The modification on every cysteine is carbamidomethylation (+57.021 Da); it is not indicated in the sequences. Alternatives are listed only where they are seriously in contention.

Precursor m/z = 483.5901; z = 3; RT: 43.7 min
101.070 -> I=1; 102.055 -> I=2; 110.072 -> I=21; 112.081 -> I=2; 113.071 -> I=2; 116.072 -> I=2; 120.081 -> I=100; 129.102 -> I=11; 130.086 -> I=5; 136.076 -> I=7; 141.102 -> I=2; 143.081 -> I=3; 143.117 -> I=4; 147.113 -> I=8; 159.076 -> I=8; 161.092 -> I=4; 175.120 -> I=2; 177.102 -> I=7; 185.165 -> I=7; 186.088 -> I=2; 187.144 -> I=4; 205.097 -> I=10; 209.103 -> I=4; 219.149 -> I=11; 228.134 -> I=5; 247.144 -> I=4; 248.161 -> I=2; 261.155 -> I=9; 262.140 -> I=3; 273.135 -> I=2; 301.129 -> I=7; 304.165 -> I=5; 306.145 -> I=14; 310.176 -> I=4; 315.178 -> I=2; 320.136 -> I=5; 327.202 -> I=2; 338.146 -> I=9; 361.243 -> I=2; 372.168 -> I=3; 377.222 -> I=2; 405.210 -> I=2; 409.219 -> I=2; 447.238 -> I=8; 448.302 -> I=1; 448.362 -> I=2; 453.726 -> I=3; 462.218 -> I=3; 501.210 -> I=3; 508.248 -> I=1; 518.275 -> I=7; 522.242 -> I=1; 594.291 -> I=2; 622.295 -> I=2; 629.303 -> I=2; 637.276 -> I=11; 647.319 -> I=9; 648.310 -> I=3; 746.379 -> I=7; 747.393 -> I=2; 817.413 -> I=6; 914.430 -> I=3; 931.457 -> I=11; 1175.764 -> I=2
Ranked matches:
1. TGFVINAVEAHYK (0.99)
PTMs: none; Molecular formula: C67H101N17O19; Precursor mass error: +1.7 ppm; Bonds covered: 11 of 12; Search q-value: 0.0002
Annotated peaks: 120.081 = imm. F, 110.072 = imm. H, 306.145 = b3, 219.149 = internal FV-28, 129.102 = y1-18, 931.457 = y8, 205.097 = internal GF, 338.146 = internal EAH, 647.319 = y5, 447.238 = y3, 159.076 = b2, 147.113 = y1, 177.102 = internal GF-28, 746.379 = y6, 301.129 = internal HY, 518.275 = y4, 136.076 = imm. Y, 817.413 = y7, 304.165 = internal GFV, 130.086 = y1-17, 320.136 = internal EAH-18, 228.134 = internal IN, 209.103 = internal AH, 310.176 = y2, 247.144 = internal FV, 372.168 = internal AHY, 914.430 = y8-17, 501.210 = internal EAHY, 405.210 = b4, 629.303 = y5-18, 186.088 = internal NA, 327.202 = internal VIN, 377.222 = a4, 409.219 = y7^2, 273.135 = internal HY-28, 102.055 = imm. E

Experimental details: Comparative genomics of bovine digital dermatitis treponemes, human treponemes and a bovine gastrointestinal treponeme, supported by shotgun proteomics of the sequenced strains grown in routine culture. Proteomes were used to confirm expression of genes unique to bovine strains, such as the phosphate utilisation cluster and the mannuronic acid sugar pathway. Recorded for this sample: organism: Treponema pedis; material: cell pellet. Cleavage enzyme: trypsin. Instrument = Q Exactive.